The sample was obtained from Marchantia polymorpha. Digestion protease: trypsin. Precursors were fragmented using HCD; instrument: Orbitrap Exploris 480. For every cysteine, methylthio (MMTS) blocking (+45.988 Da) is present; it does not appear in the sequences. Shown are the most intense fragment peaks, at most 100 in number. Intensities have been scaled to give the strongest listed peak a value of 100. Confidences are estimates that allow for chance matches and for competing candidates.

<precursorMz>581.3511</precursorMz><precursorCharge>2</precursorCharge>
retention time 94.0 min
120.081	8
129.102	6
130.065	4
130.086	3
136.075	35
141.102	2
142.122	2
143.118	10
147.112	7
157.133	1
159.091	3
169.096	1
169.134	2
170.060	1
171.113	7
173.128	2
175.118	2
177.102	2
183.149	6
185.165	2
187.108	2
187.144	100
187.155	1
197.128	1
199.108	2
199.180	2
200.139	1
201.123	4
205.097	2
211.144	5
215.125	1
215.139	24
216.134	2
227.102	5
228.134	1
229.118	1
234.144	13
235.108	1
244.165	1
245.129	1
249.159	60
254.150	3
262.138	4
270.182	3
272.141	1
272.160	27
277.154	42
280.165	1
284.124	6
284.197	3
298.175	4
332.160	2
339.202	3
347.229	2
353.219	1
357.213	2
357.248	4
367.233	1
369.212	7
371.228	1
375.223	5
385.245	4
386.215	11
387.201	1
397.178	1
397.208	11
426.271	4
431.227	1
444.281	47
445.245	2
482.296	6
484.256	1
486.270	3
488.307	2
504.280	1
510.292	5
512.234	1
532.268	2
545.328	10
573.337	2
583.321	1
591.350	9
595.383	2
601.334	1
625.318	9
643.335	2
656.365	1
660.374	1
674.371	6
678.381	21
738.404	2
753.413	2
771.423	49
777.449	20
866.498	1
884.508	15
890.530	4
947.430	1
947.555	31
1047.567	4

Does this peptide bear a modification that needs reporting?
Nope.

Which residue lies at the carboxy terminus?
Lysine, symbol K.

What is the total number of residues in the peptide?
Peptide length = 11 residues.

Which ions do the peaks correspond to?
187.144 -> a2; 444.281 -> y4; 947.555 -> y9; 272.160 -> b3; 215.139 -> b2; 678.381 -> y6; 777.449 -> y7; 234.144 -> y2; 143.118 -> internal LG-CO; 591.350 -> y5; 120.081 -> imm F; 171.113 -> internal LG; 147.112 -> y1; 129.102 -> y1-H2O; 183.149 -> internal PI-CO; 211.144 -> internal PI; 357.248 -> a4; 201.123 -> internal IS; 426.271 -> y4-H2O; 298.175 -> internal PIS; 385.245 -> b4; 890.530 -> y8; 130.086 -> y1-NH3; 270.182 -> internal GLV; 254.150 -> b3-H2O; 284.197 -> internal LGL; 173.128 -> internal IS-CO; 357.213 -> internal GLVS; 216.134 -> y2-H2O; 332.160 -> internal SFP; 347.229 -> y3; 187.108 -> internal VS; 445.245 -> internal SFPI; 573.337 -> y5-H2O; 367.233 -> b4-H2O; 169.096 -> internal VS-H2O; 235.108 -> internal SF; 197.128 -> b2-H2O; 245.129 -> internal FP; 431.227 -> internal VSFP; 280.165 -> internal PIS-H2O; 660.374 -> y6-H2O; 244.165 -> a3

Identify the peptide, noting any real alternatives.
TLGLVSFPISK
Posterior probability: 0.90
Probably mixed in: IYLPEGLLDK/2 at m/z 580.83, with 262.138 -> y2; 277.154 -> b2; 375.223 -> y3; 488.307 -> y4; 545.328 -> y5; 674.371 -> y6; 771.423 -> y7; 884.508 -> y8; 1047.567 -> y9